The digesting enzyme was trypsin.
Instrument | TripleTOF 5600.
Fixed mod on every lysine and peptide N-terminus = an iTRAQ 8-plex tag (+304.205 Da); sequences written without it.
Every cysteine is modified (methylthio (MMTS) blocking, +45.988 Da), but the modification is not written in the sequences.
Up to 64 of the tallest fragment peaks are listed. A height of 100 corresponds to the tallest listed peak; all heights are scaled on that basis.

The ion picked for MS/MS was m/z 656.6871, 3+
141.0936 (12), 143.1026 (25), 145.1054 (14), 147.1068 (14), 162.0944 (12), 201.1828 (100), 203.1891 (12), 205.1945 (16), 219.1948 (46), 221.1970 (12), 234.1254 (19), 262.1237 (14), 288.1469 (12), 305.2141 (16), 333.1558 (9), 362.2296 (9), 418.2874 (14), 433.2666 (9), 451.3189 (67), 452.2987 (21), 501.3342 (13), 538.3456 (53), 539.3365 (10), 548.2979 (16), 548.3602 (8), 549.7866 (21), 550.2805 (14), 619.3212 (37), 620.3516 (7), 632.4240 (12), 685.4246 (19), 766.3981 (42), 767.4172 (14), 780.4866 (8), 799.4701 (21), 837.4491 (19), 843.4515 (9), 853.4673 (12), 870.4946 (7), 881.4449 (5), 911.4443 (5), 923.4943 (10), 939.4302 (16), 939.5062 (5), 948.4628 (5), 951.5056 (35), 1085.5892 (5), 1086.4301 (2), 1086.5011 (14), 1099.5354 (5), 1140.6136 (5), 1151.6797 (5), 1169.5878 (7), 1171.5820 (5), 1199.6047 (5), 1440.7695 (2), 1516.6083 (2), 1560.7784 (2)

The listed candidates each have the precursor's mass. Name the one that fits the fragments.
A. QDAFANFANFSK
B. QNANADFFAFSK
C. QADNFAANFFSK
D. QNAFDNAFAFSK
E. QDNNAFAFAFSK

The answer is A, QDAFANFANFSK.

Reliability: 99%
Assignments: [(305.21, "whole tag"), (333.16, "int FAN"), (433.27, "b(1)+"), (451.32, "y(1)+"), (538.35, "y(2)+"), (548.30, "b(2)+"), (685.42, "y(3)+"), (766.40, "b(4)+"), (799.47, "y(4)+"), (837.45, "b(5)+"), (853.47, "y(5)-NH3+"), (870.49, "y(5)+"), (1169.59, "b(8)+")]